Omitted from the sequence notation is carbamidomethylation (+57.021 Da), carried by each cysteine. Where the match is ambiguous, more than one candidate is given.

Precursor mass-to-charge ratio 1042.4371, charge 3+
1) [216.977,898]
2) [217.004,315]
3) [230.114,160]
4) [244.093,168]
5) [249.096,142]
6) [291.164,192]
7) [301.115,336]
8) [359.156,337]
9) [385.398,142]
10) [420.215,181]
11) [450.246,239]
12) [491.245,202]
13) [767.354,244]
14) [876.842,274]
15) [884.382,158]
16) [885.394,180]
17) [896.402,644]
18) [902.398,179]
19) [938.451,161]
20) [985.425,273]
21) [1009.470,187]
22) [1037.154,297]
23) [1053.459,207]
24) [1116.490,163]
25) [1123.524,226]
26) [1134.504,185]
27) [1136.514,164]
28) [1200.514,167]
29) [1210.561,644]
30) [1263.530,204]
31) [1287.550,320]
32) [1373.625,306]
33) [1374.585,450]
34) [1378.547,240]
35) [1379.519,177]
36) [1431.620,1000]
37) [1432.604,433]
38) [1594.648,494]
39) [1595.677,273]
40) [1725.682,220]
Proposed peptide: (-17.03)-QHPPADSSVTMEDMNEYSNIEEFAEGSK (confidence 99%)
Chemical formula: C131H193N33O52S2
Theoretical neutral mass: 3124.2914 Da
Explained intensity: 39%
Cleavages seen: 14 of 27
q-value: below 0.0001
Source protein: Heterogeneous nuclear ribonucleoprotein D-like (HNRNPDL, O14979)
Location: 110-137
Protein's organism: Homo sapiens
Neutral mass: 3124.289 Da
Peaks accounted for: {"y3": 291.164, "y4": 420.215, "y5": 491.245, "y7": 767.354, "y8": 896.402, "y9": 1009.470, "y10": 1123.524, "y11": 1210.561, "y12": 1373.625, "b2": 249.096, "b9": 902.398, "b11": 1134.504, "b12": 1263.530, "b13": 1378.547, "b16++": 876.842, "b9-H2O": 884.382, "b10-H2O": 985.425, "b11-H2O": 1116.490}

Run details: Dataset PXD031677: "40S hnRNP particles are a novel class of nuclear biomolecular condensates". Organism: Homo sapiens. The digesting enzyme was trypsin.